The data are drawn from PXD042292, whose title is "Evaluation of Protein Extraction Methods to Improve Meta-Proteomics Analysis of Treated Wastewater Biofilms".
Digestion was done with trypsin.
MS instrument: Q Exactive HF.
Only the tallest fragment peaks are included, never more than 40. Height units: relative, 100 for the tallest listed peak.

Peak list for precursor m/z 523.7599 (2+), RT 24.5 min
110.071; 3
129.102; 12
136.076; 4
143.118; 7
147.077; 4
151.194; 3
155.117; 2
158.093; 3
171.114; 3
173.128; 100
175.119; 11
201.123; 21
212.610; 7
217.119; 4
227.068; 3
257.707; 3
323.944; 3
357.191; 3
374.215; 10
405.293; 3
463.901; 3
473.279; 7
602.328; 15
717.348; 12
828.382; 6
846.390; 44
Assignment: TVEDEVAQR
Confidence in the match: 99%
PTMs: none | Calculated mass: 1045.5040 Da | Intensity explained: 78% | Bonds covered: 6 of 8 | Source protein: Transcriptional regulatory protein RstA (L292_2383, S7YF20) | Residues: 128-136 | Protein's organism: Acinetobacter junii | Observed mass: 1045.505 Da | Order not shown by the fragments: T1-V2, A7-Q8
Fragment matches: a2+ = 173.128; y7+ = 846.390; b2+ = 201.123; y5+ = 602.328; y6+ = 717.348; y1+ = 175.119; y3+ = 374.215; y4+ = 473.279; y7-H2O+ = 828.382; y1-NH3+ = 158.093; y3-NH3+ = 357.191